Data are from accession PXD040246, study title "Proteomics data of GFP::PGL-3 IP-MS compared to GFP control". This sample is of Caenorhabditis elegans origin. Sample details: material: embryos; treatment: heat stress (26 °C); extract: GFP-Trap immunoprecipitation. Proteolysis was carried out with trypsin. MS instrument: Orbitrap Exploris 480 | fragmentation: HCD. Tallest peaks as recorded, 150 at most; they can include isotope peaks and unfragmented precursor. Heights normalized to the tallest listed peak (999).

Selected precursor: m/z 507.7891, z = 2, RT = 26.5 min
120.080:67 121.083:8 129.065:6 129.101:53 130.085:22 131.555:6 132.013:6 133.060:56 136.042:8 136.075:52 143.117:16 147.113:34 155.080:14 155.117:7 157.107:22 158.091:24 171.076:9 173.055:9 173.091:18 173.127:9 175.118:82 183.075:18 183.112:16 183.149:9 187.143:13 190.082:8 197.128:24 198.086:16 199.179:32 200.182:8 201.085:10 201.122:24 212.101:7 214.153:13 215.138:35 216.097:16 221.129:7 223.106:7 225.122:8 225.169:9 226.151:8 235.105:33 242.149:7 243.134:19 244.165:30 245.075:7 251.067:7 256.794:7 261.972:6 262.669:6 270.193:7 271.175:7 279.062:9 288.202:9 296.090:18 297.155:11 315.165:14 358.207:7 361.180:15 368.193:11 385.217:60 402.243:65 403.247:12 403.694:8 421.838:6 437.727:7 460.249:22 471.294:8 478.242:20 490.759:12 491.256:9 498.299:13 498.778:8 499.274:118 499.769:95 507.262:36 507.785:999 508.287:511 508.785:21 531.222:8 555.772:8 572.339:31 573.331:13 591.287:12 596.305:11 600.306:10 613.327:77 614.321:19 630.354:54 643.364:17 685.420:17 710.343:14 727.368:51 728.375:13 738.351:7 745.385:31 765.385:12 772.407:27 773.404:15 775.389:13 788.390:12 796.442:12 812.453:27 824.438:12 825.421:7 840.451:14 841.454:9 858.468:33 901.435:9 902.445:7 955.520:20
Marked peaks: y1 +R (175.118) | y2 +L (288.202) | y3 +N (402.243) | y5 +ID (630.354) | y6 +D (745.385) | y7 +I (858.468) | b2 +RI (270.193) | b3 +D (385.217) | b4 +I (498.299) | b5 +D (613.327) | b6 +N (727.368) | b7 +L (840.451) | y1-H2O (157.107) | y1-NH3 (158.091) | y2-NH3 (271.175) | b3-NH3 (368.193) | b5-NH3 (596.305) | b6-NH3 (710.343) | a7 (812.453) | p-H2O^2 (498.778) | p-NH3^2 (499.274) | p^2 (507.785) | y3 iso1 (403.247) | p^2 iso1 (508.287) | p^2 iso2 (508.785) | b6 iso1 (728.375) | b7 iso1 (841.454)
Peptide: RIDIDNLR
Probability: 99%
Competing matches: n/a
Modifications: none
Calculated monoisotopic mass: 1013.5618 Da
Intensity explained: 62%
Backbone bonds with an ion: 7 of 7
Source protein: RNA-directed RNA polymerase (rrf-1, G5ECM1)
Protein positions: 801-808
Species: Caenorhabditis elegans
Neutral mass: 1013.564 Da
Order not shown by the fragments: none